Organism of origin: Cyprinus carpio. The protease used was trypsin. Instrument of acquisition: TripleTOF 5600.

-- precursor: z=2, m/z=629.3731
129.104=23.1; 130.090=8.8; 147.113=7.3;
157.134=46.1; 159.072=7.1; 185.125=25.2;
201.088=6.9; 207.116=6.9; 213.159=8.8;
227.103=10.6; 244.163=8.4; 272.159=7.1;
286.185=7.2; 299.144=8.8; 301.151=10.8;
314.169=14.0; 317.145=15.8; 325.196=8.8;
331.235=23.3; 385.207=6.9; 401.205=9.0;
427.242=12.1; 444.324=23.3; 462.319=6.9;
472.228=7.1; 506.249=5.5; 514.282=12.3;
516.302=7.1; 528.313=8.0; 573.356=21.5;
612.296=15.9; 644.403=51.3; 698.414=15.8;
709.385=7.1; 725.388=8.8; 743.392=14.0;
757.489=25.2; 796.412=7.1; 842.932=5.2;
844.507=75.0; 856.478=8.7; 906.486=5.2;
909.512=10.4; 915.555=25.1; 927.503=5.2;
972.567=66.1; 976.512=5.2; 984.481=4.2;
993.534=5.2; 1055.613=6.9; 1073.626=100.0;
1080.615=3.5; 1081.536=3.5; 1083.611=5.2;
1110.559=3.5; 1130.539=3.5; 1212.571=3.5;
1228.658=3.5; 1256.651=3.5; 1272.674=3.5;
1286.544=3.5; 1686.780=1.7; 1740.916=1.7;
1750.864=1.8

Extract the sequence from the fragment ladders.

From precursor m/z 629.3731 and charge 2+, the neutral mass comes to 1256.732 Da.

Take water plus a proton (19.018) as the start and read the y series from the C-terminus:
y1 147.113: +128.095 = K
y3 331.235: +184.122 = a gap (could be A + L/I, in either order)
y4 444.324: +113.089 = L/I
y5 573.356: +129.032 = E
y6 644.403: +71.047 = A
y7 757.489: +113.086 = L/I
y8 844.507: +87.018 = S
y9 915.555: +71.048 = A
y10 972.567: +57.012 = G
y11 1073.626: +101.059 = T
MH+ - last y ion: 184.11 = a gap (could be A + L/I, in either order)

b ions: N-terminus first, starting mass one proton (1.007):
b2 185.125: +184.118 = a gap (could be A + L/I, in either order)
b ion 927.503: +742.378 = a gap that this step does not resolve
Gap from the last b ion to MH+ - H2O: 312.23 = a gap that this step does not resolve

So far the sequence reads [184.118 Da]TGASLAEL[184.122 Da]K, with masses in place of the unread parts. Mass does not tell L from I, so L stands for either.

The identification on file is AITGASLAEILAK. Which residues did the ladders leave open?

184.118 = AI (calculated 184.121)
184.122 = LA (calculated 184.121)
Calculated mass 1256.734 Da; observed 1256.732 Da.

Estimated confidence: 99%
Assignments:
129.104 y1-H2O
147.113 y1
157.134 a2
185.125 b2
201.088 AE internal
272.159 ITG internal
314.169 LAE internal
317.145 TGAS internal
331.235 y3
401.205 SLAE internal
444.324 y4
528.313 y11-H2O++
573.356 y5
644.403 y6
757.489 y7
796.412 b9-H2O
844.507 y8
909.512 b10-H2O
915.555 y9
927.503 b10
972.567 y10
1055.613 y11-H2O
1073.626 y11